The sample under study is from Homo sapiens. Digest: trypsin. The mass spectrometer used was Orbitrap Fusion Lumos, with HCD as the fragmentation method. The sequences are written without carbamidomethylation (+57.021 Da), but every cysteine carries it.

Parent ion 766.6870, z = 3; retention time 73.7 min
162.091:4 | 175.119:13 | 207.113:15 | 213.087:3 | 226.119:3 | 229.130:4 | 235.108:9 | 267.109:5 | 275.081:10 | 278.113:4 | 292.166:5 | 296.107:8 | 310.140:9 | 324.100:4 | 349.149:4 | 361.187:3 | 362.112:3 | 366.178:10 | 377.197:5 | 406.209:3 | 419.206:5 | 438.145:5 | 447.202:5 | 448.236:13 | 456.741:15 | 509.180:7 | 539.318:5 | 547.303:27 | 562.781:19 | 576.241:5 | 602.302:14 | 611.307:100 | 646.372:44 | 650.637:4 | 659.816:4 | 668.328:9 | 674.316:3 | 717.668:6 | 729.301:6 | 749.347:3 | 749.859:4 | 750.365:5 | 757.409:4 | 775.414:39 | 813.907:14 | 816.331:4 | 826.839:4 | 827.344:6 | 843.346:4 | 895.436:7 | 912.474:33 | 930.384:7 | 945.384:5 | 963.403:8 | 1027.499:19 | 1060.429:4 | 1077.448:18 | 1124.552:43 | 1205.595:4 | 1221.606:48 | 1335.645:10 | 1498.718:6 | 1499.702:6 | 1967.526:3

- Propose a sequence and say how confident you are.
  FSNCYKYNPPDHEVVAMAR (confidence 0.99)

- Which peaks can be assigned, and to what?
  m/z 175.12: y1
m/z 207.11: a2
m/z 213.09: int(PD)
m/z 229.13: y2-NH3
m/z 235.11: b2
m/z 267.11: int(HE)
m/z 275.08: int(NC)
m/z 278.11: int(YN)
m/z 292.17: int(YK)
m/z 296.11: int(CY-CO)
m/z 310.14: int(PPD)
m/z 324.10: int(CY)
m/z 349.15: b3
m/z 362.11: int(SNC)
m/z 366.18: int(HEV)
m/z 377.20: y3
m/z 406.21: int(KYN)
m/z 438.15: int(NCY)
m/z 447.20: int(PPDH)
m/z 448.24: y4
m/z 456.74: y8++
m/z 509.18: b4
m/z 547.30: y5
m/z 562.78: y10++
m/z 576.24: int(PPDHE)
m/z 602.30: y11-H2O++
m/z 611.31: y11++
m/z 646.37: y6
m/z 650.64: y16+++
m/z 659.82: y12-NH3++
m/z 668.33: y12++
m/z 717.67: y18+++
m/z 749.86: y13++
m/z 750.37: y13++ isotope
m/z 757.41: y7-H2O
m/z 775.41: y7
m/z 813.91: y14++
m/z 826.84: b13++
m/z 827.34: b13++ isotope
m/z 895.44: y15++
m/z 912.47: y8
m/z 963.40: b7
m/z 1027.50: y9
m/z 1060.43: b8-NH3
m/z 1077.45: b8
m/z 1124.55: y10
m/z 1221.61: y11
m/z 1335.65: y12
m/z 1498.72: y13